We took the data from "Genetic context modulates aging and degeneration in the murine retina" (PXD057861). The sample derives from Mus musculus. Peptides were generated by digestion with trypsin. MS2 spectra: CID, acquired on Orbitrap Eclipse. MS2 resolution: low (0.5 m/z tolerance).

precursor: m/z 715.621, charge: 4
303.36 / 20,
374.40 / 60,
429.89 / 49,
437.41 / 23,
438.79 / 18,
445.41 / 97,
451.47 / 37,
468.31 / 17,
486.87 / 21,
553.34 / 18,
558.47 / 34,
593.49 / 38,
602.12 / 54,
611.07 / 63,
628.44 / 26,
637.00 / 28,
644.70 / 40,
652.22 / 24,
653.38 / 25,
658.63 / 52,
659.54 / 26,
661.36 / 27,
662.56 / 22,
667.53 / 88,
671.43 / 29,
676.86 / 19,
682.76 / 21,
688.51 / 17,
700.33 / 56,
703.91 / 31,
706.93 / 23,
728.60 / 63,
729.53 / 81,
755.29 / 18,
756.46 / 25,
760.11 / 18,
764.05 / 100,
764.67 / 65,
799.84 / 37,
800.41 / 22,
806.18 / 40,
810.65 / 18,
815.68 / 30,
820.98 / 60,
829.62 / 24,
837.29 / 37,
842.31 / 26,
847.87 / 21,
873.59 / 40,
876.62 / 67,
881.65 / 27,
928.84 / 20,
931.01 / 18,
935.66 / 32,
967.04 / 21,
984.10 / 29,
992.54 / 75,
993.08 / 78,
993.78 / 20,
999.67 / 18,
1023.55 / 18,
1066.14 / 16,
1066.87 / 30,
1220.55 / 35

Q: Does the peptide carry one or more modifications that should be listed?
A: Yes; a TMTpro tag on the N-terminus and carbamidomethylation on C2.

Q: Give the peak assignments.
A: 303.36: y2; 374.40: y3; 445.41: y4; 468.31: b1; 558.47: y5; 628.44: b2; 671.43: y6 or y14++; 700.33: y15++; 728.60: y7; 729.53: b3; 760.11: b10++; 764.05: y16++; 810.65: b11++; 815.68: y8; 820.98: y17++; 876.62: b4; 881.65: b13++; 928.84: y9; 931.01: b14++; 935.66: y19++; 992.54: y20++; 999.67: y10; 1066.14: y21++; 1066.87: b17++; 1220.55: b7

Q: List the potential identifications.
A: (+304.21)-YC(+57.02)TFNDDIQGTAAVALSGLLAAQR
Confidence: confident, 99%
Lower-ranked matches: none found

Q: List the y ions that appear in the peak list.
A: y2, y3, y4, y5, y7, y8, y9, y10, y15, y16, y17, y19, y20 and y21.

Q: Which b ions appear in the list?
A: b1, b2, b3, b4, b7, b10, b11, b13, b14 and b17.